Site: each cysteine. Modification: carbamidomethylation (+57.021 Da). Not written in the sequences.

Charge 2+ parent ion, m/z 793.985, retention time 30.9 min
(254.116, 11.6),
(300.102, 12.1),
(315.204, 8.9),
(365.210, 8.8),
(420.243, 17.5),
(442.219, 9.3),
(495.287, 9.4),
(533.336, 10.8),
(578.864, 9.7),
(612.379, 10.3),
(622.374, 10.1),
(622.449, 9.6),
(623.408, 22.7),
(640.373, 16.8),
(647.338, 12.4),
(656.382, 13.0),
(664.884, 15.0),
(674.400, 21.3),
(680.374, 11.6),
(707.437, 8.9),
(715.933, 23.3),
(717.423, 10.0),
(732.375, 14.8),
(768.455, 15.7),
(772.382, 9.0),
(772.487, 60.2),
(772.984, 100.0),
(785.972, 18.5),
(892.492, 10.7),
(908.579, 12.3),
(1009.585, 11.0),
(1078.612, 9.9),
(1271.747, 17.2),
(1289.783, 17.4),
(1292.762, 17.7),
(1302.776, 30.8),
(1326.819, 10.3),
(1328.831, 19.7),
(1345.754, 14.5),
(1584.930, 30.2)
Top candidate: [Carbamyl]-LKGPLLNKFLTTAK
Assignment confidence: unlikely, 35%
Close rivals: other, likely, 65%
Neutral mass: 1585.955 Da
Matched peaks: 420.24 is y4+, 533.34 is y5+, 707.44 is y13-NH3++, 715.93 is y13++, 1302.78 is y12+

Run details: Taxonomy: Homo sapiens. The study asks which factors drive structural valve deterioration of bioprosthetic heart valves fixed with ethylene glycol diglycidyl ether (EGDE) instead of glutaraldehyde. Proteomes of EGDE-treated bioprosthetic valves explanted because of structural valve deterioration were compared with native aortic valves excised for calcific aortic valve disease. The proteins underwent trypsin digestion. Measured on maXis.